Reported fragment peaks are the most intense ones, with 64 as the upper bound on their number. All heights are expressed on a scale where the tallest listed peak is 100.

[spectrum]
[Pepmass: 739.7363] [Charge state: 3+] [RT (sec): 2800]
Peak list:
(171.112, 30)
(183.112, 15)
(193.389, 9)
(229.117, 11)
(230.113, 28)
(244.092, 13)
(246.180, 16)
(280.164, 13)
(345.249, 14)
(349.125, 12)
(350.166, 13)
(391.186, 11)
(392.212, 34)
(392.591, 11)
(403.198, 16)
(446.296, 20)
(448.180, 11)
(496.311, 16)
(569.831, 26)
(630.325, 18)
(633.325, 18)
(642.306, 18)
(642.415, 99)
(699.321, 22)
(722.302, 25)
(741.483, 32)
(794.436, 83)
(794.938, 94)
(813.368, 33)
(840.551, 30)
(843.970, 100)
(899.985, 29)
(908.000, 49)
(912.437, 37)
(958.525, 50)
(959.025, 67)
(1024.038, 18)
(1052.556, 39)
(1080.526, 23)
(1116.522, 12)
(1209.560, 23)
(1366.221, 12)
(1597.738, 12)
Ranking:
1) LGMTQVFDENNKVVPVTVVK - high, 99%
Modifications: none
Chemical formula: C99H165N25O30S
Theoretical neutral mass: 2216.1875 Da
Mass error: -0.2 ppm
Backbone bonds with an ion: 12 of 19
Source protein: Large ribosomal subunit protein uL3 (rplC, A0QSD1)
Residues: 11-30
Measured neutral mass: 2216.187 Da
Stretches of unproven order: F7-K12, P15-V16, V19-K20
Annotated peaks: b2 (171.11), internal TQ (230.11), internal EN (244.09), y2 (246.18), y3 (345.25), b4 (403.20), y4 (446.30), internal PVTVV (496.31), b6 (630.33), y6 (642.42), y7 (741.48), y14++ (794.44), y14++ isotope (794.94), y8 (840.55), y15++ (843.97), y16++ (908.00), y17++ (958.53), y17++ isotope (959.03), y18++ (1024.04), y19++ (1052.56)

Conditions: Source species: Mycolicibacterium smegmatis. Experimental condition: material: cells; genotype: CarD-FLAG; treatment: anhydrotetracycline induction; dose: 1 ng/mL anhydrotetracycline; time: stationary phase (24 h); medium: Middlebrook 7H9 with 0.2% glycerol and 0.05% Tween 80; extract: anti-FLAG immunoprecipitation eluate. Digestion: trypsin. Peptides were fragmented with HCD and the spectra were recorded on Orbitrap Fusion Lumos.